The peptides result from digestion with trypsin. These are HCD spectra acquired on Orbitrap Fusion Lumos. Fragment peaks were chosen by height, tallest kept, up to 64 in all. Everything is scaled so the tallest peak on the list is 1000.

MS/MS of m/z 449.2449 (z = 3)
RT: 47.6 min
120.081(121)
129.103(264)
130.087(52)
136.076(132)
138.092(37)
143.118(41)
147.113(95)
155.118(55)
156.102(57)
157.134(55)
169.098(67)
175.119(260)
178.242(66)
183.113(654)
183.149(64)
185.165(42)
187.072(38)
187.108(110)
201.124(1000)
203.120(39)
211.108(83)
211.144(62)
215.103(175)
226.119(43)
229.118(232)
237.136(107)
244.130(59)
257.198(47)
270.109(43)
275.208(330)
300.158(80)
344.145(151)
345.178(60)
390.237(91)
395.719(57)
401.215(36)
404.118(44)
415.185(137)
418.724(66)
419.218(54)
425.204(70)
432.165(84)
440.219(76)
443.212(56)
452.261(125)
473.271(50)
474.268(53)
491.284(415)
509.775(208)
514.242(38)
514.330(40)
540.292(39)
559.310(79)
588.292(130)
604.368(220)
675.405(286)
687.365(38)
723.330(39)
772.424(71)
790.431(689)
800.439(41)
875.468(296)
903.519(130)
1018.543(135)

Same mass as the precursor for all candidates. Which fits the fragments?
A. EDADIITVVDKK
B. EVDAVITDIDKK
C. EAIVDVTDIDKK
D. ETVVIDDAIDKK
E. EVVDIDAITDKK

E: EVVDIDAITDKK.

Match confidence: 99%
Ions assigned: y1-H2O at 129.103, y1-NH3 at 130.087, y1 at 147.113, internal DA at 187.072, y3-NH3++ at 187.108, a2 at 201.124, b2-H2O at 211.108, internal VD at 215.103, b2 at 229.118, internal DK at 244.130, y2-H2O at 257.198, y2 at 275.208, internal IDA at 300.158, internal DID at 344.145, internal TDK at 345.178, y3 at 390.237, y7++ at 395.719, internal DIDA at 415.185, b4-H2O at 425.204, b4 at 443.212, y8++ at 452.261, y4-H2O at 473.271, y4 at 491.284, y9++ at 509.775, y10++ at 559.310, y5 at 604.368, y6 at 675.405, y7-H2O at 772.424, y7 at 790.431, y8 at 903.519, y9 at 1018.543